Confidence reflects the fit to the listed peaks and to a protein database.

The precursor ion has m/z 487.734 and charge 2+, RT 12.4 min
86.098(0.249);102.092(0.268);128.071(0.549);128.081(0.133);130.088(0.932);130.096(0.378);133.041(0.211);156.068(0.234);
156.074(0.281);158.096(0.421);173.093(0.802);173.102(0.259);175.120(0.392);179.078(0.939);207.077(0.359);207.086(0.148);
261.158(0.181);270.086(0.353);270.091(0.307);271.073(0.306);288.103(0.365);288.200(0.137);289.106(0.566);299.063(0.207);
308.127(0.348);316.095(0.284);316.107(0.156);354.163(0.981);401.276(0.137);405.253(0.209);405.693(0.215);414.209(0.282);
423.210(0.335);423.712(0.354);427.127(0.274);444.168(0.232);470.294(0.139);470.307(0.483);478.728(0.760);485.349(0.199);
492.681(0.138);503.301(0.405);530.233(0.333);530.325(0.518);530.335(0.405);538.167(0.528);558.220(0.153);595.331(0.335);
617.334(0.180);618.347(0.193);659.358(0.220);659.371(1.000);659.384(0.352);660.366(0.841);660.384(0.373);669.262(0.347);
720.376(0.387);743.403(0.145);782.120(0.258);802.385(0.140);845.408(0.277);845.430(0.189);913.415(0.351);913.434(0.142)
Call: (+26)-EC(cam)EEIIR (prob. 85%)
Mods: an acetaldehyde adduct on the N-terminus and carbamidomethylation on C2; Calculated monoisotopic mass: 973.4539 Da; Intensity explained: 24%; Bond coverage: 5 of 6; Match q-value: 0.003; Protein's organism: Homo sapiens; Residues the ladder does not order: E4-I5
Peak labels: 175.120 y1, 288.200 y2, 530.325 y4, 659.371 y5, 156.068 b1, 316.095 b2, 802.385 y6-NH3, 427.127 b3-H2O, 669.262 b5-H2O, 128.071 a1, 288.103 a2, 478.728 precursor-H2O++, 86.098 imm L/I, 133.041 imm C(cam)

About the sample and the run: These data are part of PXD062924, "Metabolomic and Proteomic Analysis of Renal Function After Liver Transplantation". Sample species: Homo sapiens. Serum from liver transplant recipients with normal or impaired kidney function after transplantation, plus one patient whose kidney function recovered, was profiled by untargeted metabolomics and proteomics at 2 and 5 weeks post-transplant. The runs deposited here are repeated iterative MS/MS acquisitions of a pooled, albumin and immunoglobulin depleted serum digest used for peptide identification. The protease used was trypsin. Peptides were fragmented with CID.